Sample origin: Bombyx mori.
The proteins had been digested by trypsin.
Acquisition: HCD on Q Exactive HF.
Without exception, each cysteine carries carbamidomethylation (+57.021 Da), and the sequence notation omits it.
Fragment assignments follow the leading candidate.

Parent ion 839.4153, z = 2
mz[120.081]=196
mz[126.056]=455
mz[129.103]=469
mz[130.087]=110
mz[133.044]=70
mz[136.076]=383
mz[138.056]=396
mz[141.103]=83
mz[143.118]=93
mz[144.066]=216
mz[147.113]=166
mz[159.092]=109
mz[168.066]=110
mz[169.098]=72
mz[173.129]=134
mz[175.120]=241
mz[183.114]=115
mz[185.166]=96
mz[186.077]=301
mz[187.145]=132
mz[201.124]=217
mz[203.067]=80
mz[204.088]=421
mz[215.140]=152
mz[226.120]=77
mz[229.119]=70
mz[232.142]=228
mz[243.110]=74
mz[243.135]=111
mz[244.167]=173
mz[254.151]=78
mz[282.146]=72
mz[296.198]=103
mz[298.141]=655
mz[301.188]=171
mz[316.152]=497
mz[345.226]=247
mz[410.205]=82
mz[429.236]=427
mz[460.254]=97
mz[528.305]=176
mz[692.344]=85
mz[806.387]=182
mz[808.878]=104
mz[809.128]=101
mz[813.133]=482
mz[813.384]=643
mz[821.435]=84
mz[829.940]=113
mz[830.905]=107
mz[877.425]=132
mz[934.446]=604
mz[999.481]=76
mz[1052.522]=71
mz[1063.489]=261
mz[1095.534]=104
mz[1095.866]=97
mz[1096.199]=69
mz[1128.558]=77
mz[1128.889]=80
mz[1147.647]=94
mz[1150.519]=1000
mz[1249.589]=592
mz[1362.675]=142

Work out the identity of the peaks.
175.120  y1
232.142  y2
345.226  y3
460.254  y4
692.344  y6
806.387  y7
877.425  y8
934.446  y9
1063.489  y10
1150.519  y11
1249.589  y12
1362.675  y13
203.067  b2
316.152  b3
429.236  b4
528.305  b5
298.141  b3-H2O
830.905  precursor-NH3 2+
173.129  internal SI-CO
183.114  internal SI-H2O
201.124  internal SI
229.119  internal DI
243.110  internal GAN

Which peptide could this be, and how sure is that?
DSIIVSEGANTMDIGR
Probability: 99%

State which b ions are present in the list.
b2, b3, b4 and b5.

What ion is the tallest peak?
Peak m/z 1150.519 -> y11: the last 11 residues (SEGANTMDIGR), charge 1+.

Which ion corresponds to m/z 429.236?
The signal at m/z 429.236 is annotated b4: the first 4 residues (DSII), charge 1+.

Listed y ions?
y1, y2, y3, y4, y6, y7, y8, y9, y10, y11, y12 and y13.